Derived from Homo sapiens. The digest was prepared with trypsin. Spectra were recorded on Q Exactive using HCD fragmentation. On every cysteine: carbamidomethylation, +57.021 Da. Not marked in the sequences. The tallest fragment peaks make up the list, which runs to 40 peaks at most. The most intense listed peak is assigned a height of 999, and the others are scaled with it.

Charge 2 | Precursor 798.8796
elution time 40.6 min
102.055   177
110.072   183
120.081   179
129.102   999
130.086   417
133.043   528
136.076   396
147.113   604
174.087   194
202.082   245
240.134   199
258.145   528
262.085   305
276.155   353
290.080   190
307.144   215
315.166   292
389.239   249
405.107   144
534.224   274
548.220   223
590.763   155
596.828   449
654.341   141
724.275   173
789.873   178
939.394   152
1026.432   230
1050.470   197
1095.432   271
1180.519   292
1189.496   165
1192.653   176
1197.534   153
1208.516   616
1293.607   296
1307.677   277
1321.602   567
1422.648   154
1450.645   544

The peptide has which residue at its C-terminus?
Residue: lysine (K).

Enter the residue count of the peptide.
It contains 13 residues.

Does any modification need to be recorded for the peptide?
No, none to report.

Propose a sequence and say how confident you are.
CEDGCIRGFLLEK [99%]

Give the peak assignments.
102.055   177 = Imm-E
110.072   183 = ?
120.081   179 = Imm-F
129.102   999 = y1-18
130.086   417 = y1-17
133.043   528 = a1
136.076   396 = ?
147.113   604 = y1
174.087   194 = ?
202.082   245 = ?
240.134   199 = ?
258.145   528 = y2-18
262.085   305 = a2
276.155   353 = y2
290.080   190 = b2
307.144   215 = ?
315.166   292 = ?
389.239   249 = y3
405.107   144 = b3
534.224   274 = ?
548.220   223 = b9(2+)
590.763   155 = ?
596.828   449 = y10(2+)
654.341   141 = y11(2+)
724.275   173 = ?
789.873   178 = prec-18(2+)
939.394   152 = ?
1026.432   230 = ?
1050.470   197 = ?
1095.432   271 = b9
1180.519   292 = a10
1189.496   165 = ?
1192.653   176 = y10
1197.534   153 = ?
1208.516   616 = b10
1293.607   296 = a11
1307.677   277 = y11
1321.602   567 = b11
1422.648   154 = a12
1450.645   544 = b12

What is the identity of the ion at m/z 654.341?
m/z 654.341 = y11(2+); the last 11 residues (DGCIRGFLLEK), charge 2+.

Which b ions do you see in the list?
b2, b3, b9, b10, b11 and b12.

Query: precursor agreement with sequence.
By calculation the m/z is 798.8791, which means an error of +0.7 ppm.

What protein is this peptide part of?
Glutaryl-CoA dehydrogenase, mitochondrial (GCDH, Q92947), residues 228 to 240.